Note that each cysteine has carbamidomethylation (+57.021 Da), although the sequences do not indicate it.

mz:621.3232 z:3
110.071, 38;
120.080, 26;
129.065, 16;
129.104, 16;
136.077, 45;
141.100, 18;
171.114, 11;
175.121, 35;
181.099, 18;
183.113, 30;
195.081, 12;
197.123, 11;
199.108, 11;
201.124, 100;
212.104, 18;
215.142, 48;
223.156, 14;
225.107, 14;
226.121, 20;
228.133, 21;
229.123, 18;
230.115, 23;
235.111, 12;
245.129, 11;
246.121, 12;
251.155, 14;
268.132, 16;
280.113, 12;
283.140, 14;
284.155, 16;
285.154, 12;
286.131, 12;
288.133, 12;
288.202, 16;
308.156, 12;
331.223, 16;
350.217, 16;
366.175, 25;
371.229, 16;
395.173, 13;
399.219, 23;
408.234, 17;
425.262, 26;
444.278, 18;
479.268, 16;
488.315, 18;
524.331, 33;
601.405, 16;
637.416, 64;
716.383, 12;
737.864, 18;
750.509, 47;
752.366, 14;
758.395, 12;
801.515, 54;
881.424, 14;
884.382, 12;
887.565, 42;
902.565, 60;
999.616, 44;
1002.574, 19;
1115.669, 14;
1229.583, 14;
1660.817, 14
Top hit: DLTQECLDHLLVHLR
Match confidence: 0.99
PTMs: only the fixed ones
Formula: C80H132N24O25S
Calculated mass: 1860.9516 Da
Mass error: -2.1 ppm
Share of listed intensity explained: 36%
Backbone bonds with an ion: 9 of 14
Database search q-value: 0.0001
Protein: Adenylate kinase 7 (AK7, G1T1F6)
Taxon: Oryctolagus cuniculus
Precursor neutral mass: 1860.948 Da
Residues the ladder does not order: D1-C6
Peak identities: 110.071 = imm. H | 175.121 = y1 | 201.124 = a2 | 288.202 = y2 | 350.217 = LVH internal | 366.175 = LDH internal | 408.234 = y3-NH3 | 425.262 = y3 | 444.278 = y7 2+ | 524.331 = y4 | 637.416 = y5 | 750.509 = y6 | 758.395 = y12-NH3 2+ | 887.565 = y7 | 1002.574 = y8 | 1115.669 = y9
Another precursor seems to contribute: EIPTSLLILSR, charge 2, m/z 621.38; its peaks: 601.405 = y5 | 801.515 = y7 | 902.565 = y8 | 999.616 = y9

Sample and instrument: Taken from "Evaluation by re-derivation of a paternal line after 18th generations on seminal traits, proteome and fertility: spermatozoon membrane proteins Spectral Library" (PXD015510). organism=Oryctolagus cuniculus cuniculus. The sample: strain: paternal line R; material: spermatozoa. Peptides were generated by digestion with trypsin. Acquisition instrument: TripleTOF 5600.